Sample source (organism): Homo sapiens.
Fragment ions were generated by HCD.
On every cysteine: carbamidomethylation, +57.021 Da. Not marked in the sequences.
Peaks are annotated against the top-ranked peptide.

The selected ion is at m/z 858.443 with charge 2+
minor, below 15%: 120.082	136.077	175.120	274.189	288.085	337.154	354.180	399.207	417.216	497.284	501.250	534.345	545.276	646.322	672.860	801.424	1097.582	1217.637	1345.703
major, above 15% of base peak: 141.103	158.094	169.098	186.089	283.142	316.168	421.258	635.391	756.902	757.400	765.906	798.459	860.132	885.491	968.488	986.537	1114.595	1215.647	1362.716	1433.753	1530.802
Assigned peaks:
175.120: y1+
274.189: y2+
421.258: y3+
534.345: y4+
635.391: y5+
798.459: y6+
885.491: y7+
986.537: y8+
1114.595: y9+
1215.647: y10+
1362.716: y11+
1433.753: y12+
1530.802: y13+
765.906: y13++
801.424: y14++
186.089: b2+
283.142: b3+
354.180: b4+
501.250: b5+
672.860: y11-H2O++
756.902: y13-H2O++
757.400: y13-NH3++
337.154: b4-NH3+
158.094: a2+
141.103: internal-AP-CO
169.098: internal-AP
316.168: internal-PAF
417.216: internal-PAFT
545.276: internal-PAFTQ
646.322: internal-PAFTQT
120.082: imm(F)
136.077: imm(Y)
Suggested sequence: NAPAFTQTSYTLFVR
Chance of being right: 0.99
Mods: none
Explained intensity: 91%
Measured neutral mass: 1714.871 Da